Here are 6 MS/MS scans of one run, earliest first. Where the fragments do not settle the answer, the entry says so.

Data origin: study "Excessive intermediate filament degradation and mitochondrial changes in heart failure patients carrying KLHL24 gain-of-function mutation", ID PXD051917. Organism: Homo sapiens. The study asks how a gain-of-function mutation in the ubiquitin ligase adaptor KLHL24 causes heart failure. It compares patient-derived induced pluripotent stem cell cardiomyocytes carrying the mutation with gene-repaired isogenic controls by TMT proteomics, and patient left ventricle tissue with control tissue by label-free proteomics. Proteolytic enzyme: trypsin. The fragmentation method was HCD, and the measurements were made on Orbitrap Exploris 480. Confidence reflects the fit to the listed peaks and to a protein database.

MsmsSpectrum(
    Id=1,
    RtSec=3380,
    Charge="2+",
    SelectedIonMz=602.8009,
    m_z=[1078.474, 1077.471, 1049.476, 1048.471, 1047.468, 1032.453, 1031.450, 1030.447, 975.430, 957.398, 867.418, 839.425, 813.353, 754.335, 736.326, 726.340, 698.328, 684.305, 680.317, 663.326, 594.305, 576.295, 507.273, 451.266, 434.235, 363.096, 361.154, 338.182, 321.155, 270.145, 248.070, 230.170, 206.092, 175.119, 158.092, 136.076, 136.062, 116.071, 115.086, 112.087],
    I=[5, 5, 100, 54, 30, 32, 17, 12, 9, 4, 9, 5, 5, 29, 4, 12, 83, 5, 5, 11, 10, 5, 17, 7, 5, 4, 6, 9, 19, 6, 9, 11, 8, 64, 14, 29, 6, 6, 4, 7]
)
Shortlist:
#1 (+304.21)-SDSC(+57.02)LYR (0.99)
Modifications: a TMTpro tag on the N-terminus and carbamidomethylation on C4
Elemental formula: C44[13C]7H82N12[15N]2O17S
Explained intensity: 52%
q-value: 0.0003
Labelled peaks:
Imm-R-NH3	112.087
Imm-Y	136.076
y1-NH3	158.092
y1	175.119
int SC(+57.02)	248.070
y2-NH3	321.155
y2	338.182
int SC(+57.02)L	361.154
int DSC(+57.02)	363.096
y3-NH3	434.235
y3	451.266
b2	507.273
b3-H2O	576.295
b3	594.305
y5-H2O	680.317
y5	698.328
a4	726.340
b4-H2O	736.326
b4	754.335
y6	813.353
a5	839.425
b5	867.418

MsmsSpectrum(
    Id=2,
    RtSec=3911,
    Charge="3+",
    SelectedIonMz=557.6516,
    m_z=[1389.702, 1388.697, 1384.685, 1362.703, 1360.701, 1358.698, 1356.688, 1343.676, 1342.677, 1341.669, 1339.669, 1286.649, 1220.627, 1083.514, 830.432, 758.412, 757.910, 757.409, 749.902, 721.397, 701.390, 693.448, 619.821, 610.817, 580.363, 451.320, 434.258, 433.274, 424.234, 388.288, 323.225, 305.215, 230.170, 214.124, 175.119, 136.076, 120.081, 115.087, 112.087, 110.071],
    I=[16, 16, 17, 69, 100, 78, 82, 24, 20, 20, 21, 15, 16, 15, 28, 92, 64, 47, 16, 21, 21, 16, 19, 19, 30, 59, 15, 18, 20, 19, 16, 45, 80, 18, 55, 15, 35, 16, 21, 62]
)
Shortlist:
#1 (+304.21)-QREEMLEK(+304.21) (0.99)
Modifications: a TMTpro tag on the N-terminus and a TMTpro tag on K8
Elemental formula: C59[13C]14H125N15[15N]4O22S
Explained intensity: 21%
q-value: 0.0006
Labelled peaks:
Imm-R-NH3	112.087
intact tag	305.215
b4++	424.234
b1	433.274
y1	451.320
y2	580.363
b7++	610.817
y3	693.448
b3-NH3	701.390
b4-NH3	830.432
b7	1220.627

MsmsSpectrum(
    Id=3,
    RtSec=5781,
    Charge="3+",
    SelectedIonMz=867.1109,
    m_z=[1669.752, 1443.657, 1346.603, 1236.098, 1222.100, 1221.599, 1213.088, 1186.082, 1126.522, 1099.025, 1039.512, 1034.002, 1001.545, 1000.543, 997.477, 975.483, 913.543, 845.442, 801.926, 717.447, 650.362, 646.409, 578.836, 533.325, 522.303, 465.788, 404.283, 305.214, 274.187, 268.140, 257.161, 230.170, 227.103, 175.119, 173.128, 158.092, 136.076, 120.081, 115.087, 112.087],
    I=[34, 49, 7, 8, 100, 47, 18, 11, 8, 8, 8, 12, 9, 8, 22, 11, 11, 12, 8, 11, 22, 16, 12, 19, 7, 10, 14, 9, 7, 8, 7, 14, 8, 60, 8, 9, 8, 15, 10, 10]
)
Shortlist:
#1 (+304.21)-VELAGRPEPGYESMEQFTVR (0.99)
Modifications: a TMTpro tag on the N-terminus
Elemental formula: C108[13C]7H180N28[15N]2O36S
Explained intensity: 63%
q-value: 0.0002
Labelled peaks:
Imm-R-NH3	112.087
Imm-F	120.081
Imm-Y	136.076
y1-NH3	158.092
y1	175.119
int PE	227.103
y2-NH3	257.161
y2	274.187
intact tag	305.214
b1	404.283
b6++	465.788
y4	522.303
b2	533.325
b8++	578.836
b3	646.409
y5	650.362
b4	717.447
b12++	801.926
b13++	845.442
b6-NH3	913.543
b15++	975.483
y8	997.477
y18++	1034.002
b16++	1039.512
y9	1126.522
y11	1346.603
y12	1443.657
y14	1669.752

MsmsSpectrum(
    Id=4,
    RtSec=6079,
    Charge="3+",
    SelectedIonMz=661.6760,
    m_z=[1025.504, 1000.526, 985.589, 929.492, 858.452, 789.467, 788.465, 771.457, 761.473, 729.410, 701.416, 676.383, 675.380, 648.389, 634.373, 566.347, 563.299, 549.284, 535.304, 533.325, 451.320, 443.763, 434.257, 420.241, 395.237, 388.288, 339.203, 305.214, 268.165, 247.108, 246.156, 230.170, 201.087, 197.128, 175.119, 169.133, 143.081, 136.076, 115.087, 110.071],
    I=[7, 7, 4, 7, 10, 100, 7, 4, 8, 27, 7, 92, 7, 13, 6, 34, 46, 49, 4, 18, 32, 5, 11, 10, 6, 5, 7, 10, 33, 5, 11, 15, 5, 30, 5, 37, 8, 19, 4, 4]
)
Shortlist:
#1 (+304.21)-DLPAEQPGSFLYDAR (0.90)
Modifications: a TMTpro tag on the N-terminus
Elemental formula: C83[13C]7H136N20[15N]2O28
Explained intensity: 12%
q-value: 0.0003
Labelled peaks:
Imm-Y	136.076
y1	175.119
y2	246.156
intact tag	305.214
b1	420.241
b2	533.325
b4	701.416
y9	1025.504
Likely interfering peptide: (+304.21)-EEIIPVAAEYDK(+304.21) (3+), giving y1 451.320, b2 563.299, y2 566.347, b3 676.383, y3 729.410, b4 789.467, y4 858.452, y5 929.492, b6 985.589, y6 1000.526

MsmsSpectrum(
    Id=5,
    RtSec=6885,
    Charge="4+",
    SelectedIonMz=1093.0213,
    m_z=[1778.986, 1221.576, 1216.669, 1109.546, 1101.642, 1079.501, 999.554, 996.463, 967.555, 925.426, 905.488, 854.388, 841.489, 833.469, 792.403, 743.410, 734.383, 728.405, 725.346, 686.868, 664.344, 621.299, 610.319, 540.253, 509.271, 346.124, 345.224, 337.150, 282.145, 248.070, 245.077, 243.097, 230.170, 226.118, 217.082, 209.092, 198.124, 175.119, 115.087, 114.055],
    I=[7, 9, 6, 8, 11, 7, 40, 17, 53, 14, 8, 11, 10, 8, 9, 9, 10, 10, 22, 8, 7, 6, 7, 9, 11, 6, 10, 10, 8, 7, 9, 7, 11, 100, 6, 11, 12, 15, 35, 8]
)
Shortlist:
#1 (+42.01)-AEPQPPSGGLTDEAALSC(+57.02)C(+57.02)SDADPSTK(+304.21)DFLLQQTM(+15.99)LR (0.60)
#2 something else (0.40)
Labelled peaks:
b1	114.055
y1	175.119
b2	243.097
y5	664.344
y6-CH4SO	728.405
y6	792.403
y7-CH4SO	841.489
y7	905.488
y14-CH4SO++	967.555
y14++	999.554
y9-CH4SO	1101.642
y10-CH4SO	1216.669

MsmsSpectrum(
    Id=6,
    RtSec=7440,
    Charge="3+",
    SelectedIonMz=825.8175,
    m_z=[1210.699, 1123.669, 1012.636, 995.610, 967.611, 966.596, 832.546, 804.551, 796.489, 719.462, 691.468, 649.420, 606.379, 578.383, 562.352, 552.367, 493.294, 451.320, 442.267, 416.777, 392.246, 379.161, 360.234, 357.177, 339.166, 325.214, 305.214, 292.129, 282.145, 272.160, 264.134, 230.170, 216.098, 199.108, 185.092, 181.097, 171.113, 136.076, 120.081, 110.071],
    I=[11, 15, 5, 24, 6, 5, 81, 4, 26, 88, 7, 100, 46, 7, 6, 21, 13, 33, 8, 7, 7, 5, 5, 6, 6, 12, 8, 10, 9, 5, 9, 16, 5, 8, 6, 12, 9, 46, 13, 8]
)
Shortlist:
#1 (+304.21)-STLLLYQSPTTGLFPTK(+304.21) (0.99)
Modifications: a TMTpro tag on the N-terminus and a TMTpro tag on K17
Elemental formula: C103[13C]14H189N21[15N]4O32
Explained intensity: 90%
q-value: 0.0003
Labelled peaks:
Imm-F	120.081
Imm-Y	136.076
int GL	171.113
int PT-H2O	181.097
int SP	185.092
int PT	199.108
int QS	216.098
int YQ-CO	264.134
int TGL	272.160
int YQ	292.129
intact tag	305.214
y3++	325.214
int PTTG	357.177
int YQS	379.161
b1	392.246
y1	451.320
b2	493.294
y2	552.367
a3	578.383
b3	606.379
y3	649.420
a4	691.468
b4	719.462
y4	796.489
a5	804.551
b5	832.546
y6	966.596
a6	967.611
b6	995.610
b7	1123.669
b8	1210.699